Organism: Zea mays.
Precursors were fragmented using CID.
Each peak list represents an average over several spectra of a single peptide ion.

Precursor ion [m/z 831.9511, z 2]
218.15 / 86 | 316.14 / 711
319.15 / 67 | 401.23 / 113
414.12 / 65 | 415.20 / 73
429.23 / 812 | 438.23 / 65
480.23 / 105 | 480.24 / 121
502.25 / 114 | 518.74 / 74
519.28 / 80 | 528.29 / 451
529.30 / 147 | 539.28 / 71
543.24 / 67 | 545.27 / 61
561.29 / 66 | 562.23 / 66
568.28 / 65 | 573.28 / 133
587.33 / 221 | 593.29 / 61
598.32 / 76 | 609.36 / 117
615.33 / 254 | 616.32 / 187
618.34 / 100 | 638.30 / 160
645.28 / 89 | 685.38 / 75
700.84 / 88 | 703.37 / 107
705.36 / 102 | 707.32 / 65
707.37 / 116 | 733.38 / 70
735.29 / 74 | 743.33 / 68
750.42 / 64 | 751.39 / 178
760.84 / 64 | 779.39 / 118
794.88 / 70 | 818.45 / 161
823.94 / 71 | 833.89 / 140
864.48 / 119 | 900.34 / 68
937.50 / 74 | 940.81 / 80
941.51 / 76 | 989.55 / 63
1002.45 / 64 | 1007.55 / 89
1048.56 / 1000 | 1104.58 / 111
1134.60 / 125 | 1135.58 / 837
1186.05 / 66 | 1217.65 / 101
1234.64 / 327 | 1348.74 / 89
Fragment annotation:
| m/z | ion |
|---|---|
| 218.15 | y2 +AK |
| 480.24 | y4 +N[Deamidated]F |
| 638.30 | y6 +SA |
| 751.39 | y7 +L |
| 864.48 | y8 +I |
| 1048.56 | y10 +PS |
| 1135.58 | y11 +S |
| 568.28 | y11²⁺ |
| 1234.64 | y12 +V |
| 316.14 | b3 +SDI |
| 429.23 | b4 +I |
| 528.29 | b5 +V |
| 615.33 | b6 +S |
| 733.38 | y7-H2O |
| 1217.65 | y12-NH3 |
| 779.39 | y15-H2O²⁺ |
| 1007.55 | b10-H2O |
| 401.23 | a4 |
| 587.33 | a6 |
| 529.30 | b5 iso1 |
| 616.32 | b6 iso1 |
Plausible peptides: {"SDIIVSPSILSAN[Deamidated]FAK": "secure, 99%"}
Modified residues: deamidation on N13; Molecular formula: C75H123N17O25; Bond coverage: 9 of 15; Residues the ladder does not order: S1-I3, P7-S8, S11-A12, N13-F14, A15-K16